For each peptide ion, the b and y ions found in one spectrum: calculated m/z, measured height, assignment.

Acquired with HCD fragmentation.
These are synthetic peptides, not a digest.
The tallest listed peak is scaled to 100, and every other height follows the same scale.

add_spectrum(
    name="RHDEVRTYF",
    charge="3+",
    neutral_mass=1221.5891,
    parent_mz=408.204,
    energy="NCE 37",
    ms2=[(147.587, 75, "b2++"), (166.086, 88, "y1"), (205.101, 50, "b3++"), (269.622, 23, "b4++"), (294.167, 49, "b2"), (319.156, 5, "b5++"), (329.150, 5, "y2"), (397.207, 100, "b6++"), (409.194, 86, "b3"), (447.731, 22, "b7++"), (529.262, 5, "b8++"), (538.237, 51, "b4"), (586.298, 31, "y4"), (637.305, 21, "b5"), (685.367, 32, "y5"), (814.409, 16, "y6"), (894.454, 3, "b7"), (929.436, 8, "y7")]
)

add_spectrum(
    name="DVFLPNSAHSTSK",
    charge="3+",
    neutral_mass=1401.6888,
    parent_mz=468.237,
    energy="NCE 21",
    ms2=[(147.113, 1, "y1"), (215.103, 21, "b2"), (234.145, 1, "y2"), (362.171, 10, "b3"), (416.201, 2, "y8++"), (422.225, 1, "y4"), (464.728, 100, "y9++"), (475.255, 2, "b4"), (521.270, 25, "y10++"), (559.283, 1, "y5"), (594.804, 73, "y11++"), (630.321, 1, "y6"), (717.353, 2, "y7"), (831.396, 2, "y8"), (928.448, 15, "y9")]
)

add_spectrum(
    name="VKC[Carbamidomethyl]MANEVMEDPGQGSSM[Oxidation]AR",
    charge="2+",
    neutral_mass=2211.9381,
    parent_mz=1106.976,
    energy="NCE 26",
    ms2=[(175.119, 2, "y1"), (388.201, 3, "b3"), (624.277, 4, "y6"), (704.322, 3, "b6"), (833.364, 8, "b7"), (906.410, 100, "y9"), (932.433, 14, "b8"), (993.395, 9, "y18++"), (1021.437, 16, "y10"), (1057.442, 3, "y19++"), (1063.473, 10, "b9"), (1150.479, 10, "y11"), (1192.516, 4, "b10"), (1281.520, 17, "y12"), (1307.543, 62, "b11"), (1380.588, 9, "y13")]
)

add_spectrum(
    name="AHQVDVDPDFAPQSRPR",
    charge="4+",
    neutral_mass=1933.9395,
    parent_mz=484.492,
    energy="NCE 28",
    ms2=[(175.119, 6, "y1"), (209.103, 9, "b2"), (272.172, 13, "y2"), (276.132, 3, "b5++"), (325.666, 2, "b6++"), (337.162, 16, "b3"), (370.712, 17, "y6++"), (390.872, 76, "y10+++"), (406.230, 9, "y7++"), (429.214, 3, "y11+++"), (436.230, 7, "b4"), (479.764, 59, "y8++"), (537.278, 49, "y9++"), (551.257, 35, "b5"), (585.804, 100, "y10++"), (643.318, 8, "y11++"), (650.326, 15, "b6"), (740.416, 5, "y6"), (765.353, 20, "b7"), (811.453, 2, "y7")]
)